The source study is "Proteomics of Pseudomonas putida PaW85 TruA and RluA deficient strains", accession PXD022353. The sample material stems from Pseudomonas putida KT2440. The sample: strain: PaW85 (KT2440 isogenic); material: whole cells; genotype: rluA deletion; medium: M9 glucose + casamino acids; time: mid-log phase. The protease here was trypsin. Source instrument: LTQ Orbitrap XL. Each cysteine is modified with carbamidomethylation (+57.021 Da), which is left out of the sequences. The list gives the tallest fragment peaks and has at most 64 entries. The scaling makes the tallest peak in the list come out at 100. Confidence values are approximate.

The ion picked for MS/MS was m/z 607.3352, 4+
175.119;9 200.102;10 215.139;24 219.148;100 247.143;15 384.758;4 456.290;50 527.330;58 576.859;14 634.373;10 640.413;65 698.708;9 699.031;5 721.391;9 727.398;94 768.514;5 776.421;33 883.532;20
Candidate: VFGATDGHKFVN[+0.9840]GVLDKLAPALR
Estimated probability: 85%
PTMs: deamidation on N12 | Formula: C111H176N30O31 | Theoretical neutral mass: 2425.3118 Da | Precursor error: -0.0 ppm | Explained intensity: 89% | Bonds covered: 10 of 22 | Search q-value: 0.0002 | Organism: Pseudomonas putida | Neutral mass: 2425.312 Da
Peaks accounted for: 175.119 is y1 | 219.148 is a2 | 247.143 is b2 | 384.758 is y7++ | 456.290 is y4 | 527.330 is y5 | 576.859 is y11++ | 634.373 is y12++ | 640.413 is y6 | 727.398 is y21+++ | 768.514 is y7 | 776.421 is y22+++ | 883.532 is y8